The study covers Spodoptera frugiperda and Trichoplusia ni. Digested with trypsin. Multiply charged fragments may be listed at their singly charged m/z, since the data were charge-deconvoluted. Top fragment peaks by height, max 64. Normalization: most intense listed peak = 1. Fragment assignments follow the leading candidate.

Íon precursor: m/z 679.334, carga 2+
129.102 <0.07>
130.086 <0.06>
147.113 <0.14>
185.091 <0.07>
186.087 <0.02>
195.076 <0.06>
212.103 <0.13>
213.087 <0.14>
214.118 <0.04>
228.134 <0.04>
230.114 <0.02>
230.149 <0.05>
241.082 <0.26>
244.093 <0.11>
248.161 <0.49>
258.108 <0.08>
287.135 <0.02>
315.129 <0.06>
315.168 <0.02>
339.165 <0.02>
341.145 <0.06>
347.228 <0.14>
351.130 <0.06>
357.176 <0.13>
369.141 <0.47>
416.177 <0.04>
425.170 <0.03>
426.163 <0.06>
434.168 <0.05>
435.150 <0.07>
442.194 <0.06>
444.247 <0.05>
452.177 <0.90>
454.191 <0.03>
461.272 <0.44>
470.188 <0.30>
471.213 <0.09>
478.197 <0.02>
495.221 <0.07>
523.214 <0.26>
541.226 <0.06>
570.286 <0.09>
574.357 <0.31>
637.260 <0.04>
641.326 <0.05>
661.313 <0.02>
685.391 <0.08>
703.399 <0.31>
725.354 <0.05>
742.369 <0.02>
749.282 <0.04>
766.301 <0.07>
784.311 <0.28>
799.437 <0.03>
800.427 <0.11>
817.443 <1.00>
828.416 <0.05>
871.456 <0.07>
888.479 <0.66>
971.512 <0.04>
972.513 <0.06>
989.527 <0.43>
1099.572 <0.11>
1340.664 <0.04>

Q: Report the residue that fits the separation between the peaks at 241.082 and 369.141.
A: The spacing of 128.059 matches glutamine (Q), whose residue mass is 128.059.

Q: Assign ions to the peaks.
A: y1-H2O at 129.102, y1-NH3 at 130.086, y1 at 147.113, int AN at 186.087, int QT-H2O at 212.103, a2 at 213.087, int NV at 214.118, int IN at 228.134, int QT at 230.114, y2-H2O at 230.149, b2 at 241.082, int NE at 244.093, y2 at 248.161, int EQ at 258.108, int TAN at 287.135, int ANE at 315.129, int NVT at 315.168, int NEI-H2O at 339.165, a3 at 341.145, y3 at 347.228, b3-H2O at 351.130, int NEI at 357.176, b3 at 369.141, int TANE at 416.177, a4 at 442.194, y4-NH3 at 444.247, b4-H2O at 452.177, y4 at 461.272, b4 at 470.188, b5-H2O at 523.214, b5 at 541.226, y5 at 574.357, b6-H2O at 637.260, y6-H2O at 685.391, y6 at 703.399, b7-H2O at 766.301, b7 at 784.311, y7-H2O at 799.437, y7 at 817.443, y8-NH3 at 871.456, y8 at 888.479, y9-H2O at 971.512, y9 at 989.527, y10-H2O at 1099.572

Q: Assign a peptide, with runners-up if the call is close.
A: [Gln->pyro-Glu]-QEQTANEINVTK, probability 99%

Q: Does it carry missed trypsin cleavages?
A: Missed sites: 0.